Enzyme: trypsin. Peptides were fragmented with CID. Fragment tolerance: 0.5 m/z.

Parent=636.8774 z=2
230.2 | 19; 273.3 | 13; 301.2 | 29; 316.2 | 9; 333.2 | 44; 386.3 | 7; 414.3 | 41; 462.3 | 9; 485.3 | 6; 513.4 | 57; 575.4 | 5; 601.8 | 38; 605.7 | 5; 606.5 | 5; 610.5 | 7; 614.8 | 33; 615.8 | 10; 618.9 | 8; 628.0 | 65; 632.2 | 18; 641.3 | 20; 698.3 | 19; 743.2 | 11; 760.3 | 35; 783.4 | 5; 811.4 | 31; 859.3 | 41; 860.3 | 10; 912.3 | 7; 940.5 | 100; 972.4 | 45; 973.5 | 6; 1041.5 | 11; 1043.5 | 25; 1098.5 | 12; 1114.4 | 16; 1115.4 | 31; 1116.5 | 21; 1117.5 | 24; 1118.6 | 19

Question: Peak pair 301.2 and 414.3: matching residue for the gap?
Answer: Spacing 113.1 -> leucine or isoleucine (L/I), residue mass 113.1.

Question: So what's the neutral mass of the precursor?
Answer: Mass (neutral) 1271.740 Da, computed as (m/z − 1.00728) × 2.

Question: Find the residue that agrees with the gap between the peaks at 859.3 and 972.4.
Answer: The difference is 113.1, which corresponds to leucine or isoleucine (L/I), residue mass 113.1.

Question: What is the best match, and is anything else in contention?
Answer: (+229.16)-ALVQGLETGR
P(correct): 0.99

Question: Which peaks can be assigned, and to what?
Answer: 301.2 is b1, 333.2 is y3, 386.3 is a2, 414.3 is b2, 462.3 is y4, 485.3 is a3, 513.4 is b3, 575.4 is y5, 628.0 is parent-H2O 2+, 632.2 is y6, 641.3 is b4, 698.3 is b5, 743.2 is y7-NH3, 760.3 is y7, 783.4 is a6, 811.4 is b6, 859.3 is y8, 860.3 is y8 13C, 940.5 is b7, 972.4 is y9, 973.5 is y9 13C, 1041.5 is b8, 1098.5 is b9

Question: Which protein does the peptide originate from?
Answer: Glypican-2 (Gpc2, Q8BKV1), residues 226 to 235 (shared; other genes: 1).

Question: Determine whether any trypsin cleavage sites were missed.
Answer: No site was missed.